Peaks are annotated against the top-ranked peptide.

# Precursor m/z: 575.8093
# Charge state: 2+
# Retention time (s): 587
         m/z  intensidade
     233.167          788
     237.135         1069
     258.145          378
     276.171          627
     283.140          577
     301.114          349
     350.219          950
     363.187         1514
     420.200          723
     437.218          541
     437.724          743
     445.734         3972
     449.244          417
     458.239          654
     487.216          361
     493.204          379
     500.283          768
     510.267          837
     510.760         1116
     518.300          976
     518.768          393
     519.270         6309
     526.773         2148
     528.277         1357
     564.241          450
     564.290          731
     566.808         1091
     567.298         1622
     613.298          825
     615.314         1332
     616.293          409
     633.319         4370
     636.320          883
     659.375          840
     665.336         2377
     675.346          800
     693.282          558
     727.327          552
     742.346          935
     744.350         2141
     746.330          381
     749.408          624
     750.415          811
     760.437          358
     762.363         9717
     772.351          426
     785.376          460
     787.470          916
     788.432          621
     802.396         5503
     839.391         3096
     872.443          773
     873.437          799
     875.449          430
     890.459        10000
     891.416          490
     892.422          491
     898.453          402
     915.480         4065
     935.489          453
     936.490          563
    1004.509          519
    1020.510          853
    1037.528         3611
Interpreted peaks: 233.167 is a2, 258.145 is y2-H2O, 276.171 is internal-FK, 301.114 is internal-ENG, 363.187 is y3, 437.218 is y8-NH3^2, 445.734 is y8^2, 500.283 is b4-H2O, 510.267 is y9-H2O^2, 510.760 is y9-NH3^2, 518.300 is b4, 566.808 is precursor-H2O^2, 567.298 is precursor-NH3^2, 615.314 is b5-NH3, 616.293 is y6-NH3, 633.319 is y6, 744.350 is y7-H2O, 760.437 is a7, 762.363 is y7, 788.432 is b7, 872.443 is y8-H2O, 873.437 is y8-NH3, 890.459 is y8, 1004.509 is b9, 1020.510 is y9-NH3, 1037.528 is y9
Assignment: IFKENGVSEK
Confidence in the match: confident, 99%
Runners-up: nothing close
Modifications: none
Calculated mass: 1149.6030 Da
Mass error: +0.9 ppm
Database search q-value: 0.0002

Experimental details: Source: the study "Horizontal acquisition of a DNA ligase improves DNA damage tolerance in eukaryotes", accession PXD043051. Organism: Adineta vaga. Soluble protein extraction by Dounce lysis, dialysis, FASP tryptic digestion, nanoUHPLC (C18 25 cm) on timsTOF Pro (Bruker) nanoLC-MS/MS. Enzymatic digestion was performed using trypsin. Analysis was carried out on timsTOF Pro.